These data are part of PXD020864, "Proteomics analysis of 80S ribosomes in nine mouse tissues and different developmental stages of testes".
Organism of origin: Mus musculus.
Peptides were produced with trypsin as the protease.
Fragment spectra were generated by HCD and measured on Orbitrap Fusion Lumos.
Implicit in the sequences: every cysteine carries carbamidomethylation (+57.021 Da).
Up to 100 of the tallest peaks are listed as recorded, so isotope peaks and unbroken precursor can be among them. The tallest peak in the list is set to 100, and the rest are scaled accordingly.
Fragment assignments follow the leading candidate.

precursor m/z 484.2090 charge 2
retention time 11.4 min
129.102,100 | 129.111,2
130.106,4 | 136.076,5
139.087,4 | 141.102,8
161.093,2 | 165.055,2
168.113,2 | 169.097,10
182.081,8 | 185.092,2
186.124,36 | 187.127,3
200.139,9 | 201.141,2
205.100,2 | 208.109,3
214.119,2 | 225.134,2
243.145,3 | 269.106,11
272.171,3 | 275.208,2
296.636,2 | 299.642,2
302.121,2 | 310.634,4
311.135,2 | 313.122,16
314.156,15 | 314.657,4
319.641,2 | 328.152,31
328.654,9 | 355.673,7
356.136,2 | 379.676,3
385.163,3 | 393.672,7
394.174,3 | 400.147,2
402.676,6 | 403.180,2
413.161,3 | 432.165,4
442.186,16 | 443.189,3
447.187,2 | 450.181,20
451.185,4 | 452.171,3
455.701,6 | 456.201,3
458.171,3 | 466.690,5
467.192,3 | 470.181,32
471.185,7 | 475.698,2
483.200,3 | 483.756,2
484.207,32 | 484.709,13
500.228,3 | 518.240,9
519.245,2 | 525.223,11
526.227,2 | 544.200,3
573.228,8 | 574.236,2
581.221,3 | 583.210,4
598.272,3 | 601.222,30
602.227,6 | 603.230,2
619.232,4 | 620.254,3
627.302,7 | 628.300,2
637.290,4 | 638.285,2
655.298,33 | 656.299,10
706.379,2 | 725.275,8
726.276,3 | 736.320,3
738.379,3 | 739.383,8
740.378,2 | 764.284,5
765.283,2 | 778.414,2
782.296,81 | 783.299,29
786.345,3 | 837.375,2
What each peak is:
mz,ion
129.102,y1-H2O
130.106,y1-H2O+i
136.076,imm(Y)
186.124,y2-H2O
187.127,y2-H2O+i
442.186,a5
443.189,a5+i
447.187,y8-NH3(2+)
452.171,b5-H2O
455.701,y8(2+)
456.201,y8(2+)+i
470.181,b5
471.185,b5+i
475.698,prec-NH3(2+)
484.207,prec(2+)
484.709,prec(2+)+i
573.228,a6
574.236,a6+i
583.210,b6-H2O
601.222,b6
602.227,b6+i
603.230,b6+2i
764.284,b7
765.283,b7+i
ID: GGSMHMYGK
Conf.: high
Calculated monoisotopic mass: 966.4052 Da | From protein: Pyruvate dehydrogenase E1 component subunit alpha, testis-specific form, mitochondrial (Pdha2, P35487) | Residues: 151-159 | Protein's organism: Mus musculus